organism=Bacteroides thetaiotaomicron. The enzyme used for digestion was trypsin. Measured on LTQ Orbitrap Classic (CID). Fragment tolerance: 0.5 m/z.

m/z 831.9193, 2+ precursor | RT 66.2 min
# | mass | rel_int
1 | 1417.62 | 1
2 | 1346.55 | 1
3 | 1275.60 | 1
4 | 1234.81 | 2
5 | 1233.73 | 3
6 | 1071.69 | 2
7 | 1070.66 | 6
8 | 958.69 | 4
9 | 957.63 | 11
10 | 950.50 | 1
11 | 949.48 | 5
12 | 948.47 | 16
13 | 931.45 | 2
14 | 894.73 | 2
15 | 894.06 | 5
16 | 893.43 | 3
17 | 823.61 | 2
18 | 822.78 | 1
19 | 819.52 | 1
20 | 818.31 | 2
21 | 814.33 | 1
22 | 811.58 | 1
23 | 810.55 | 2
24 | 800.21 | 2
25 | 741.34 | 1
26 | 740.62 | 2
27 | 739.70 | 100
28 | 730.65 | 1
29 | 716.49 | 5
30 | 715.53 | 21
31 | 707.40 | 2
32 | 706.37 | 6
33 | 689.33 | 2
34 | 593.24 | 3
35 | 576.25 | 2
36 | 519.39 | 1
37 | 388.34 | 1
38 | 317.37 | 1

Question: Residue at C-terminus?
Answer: Arginine (R).

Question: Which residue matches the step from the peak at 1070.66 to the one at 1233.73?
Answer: A gap of 163.07 fits tyrosine (Y), residue mass 163.06.

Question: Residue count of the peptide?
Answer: It contains 15 residues.

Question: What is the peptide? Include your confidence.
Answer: ANPM[Oxidation]YLELPVMAAAR
Probability correct: 99%

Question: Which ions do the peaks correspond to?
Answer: 576.25 [b5-NH3], 593.24 [b5], 689.33 [b6-NH3], 706.37 [b6], 707.40 [b6 isotope], 715.53 [y7], 716.49 [y7 isotope], 739.70 [y13^2], 810.55 [y8-H2O], 818.31 [b7-NH3], 948.47 [b8], 949.48 [b8 isotope], 957.63 [y9], 958.69 [y9 isotope], 1070.66 [y10], 1071.69 [y10 isotope], 1233.73 [y11], 1234.81 [y11 isotope]

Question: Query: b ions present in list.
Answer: b5, b6 and b8.

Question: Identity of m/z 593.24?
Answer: The annotation at m/z 593.24 is b5, which stands for the first 5 residues (ANPMY), charge 1+.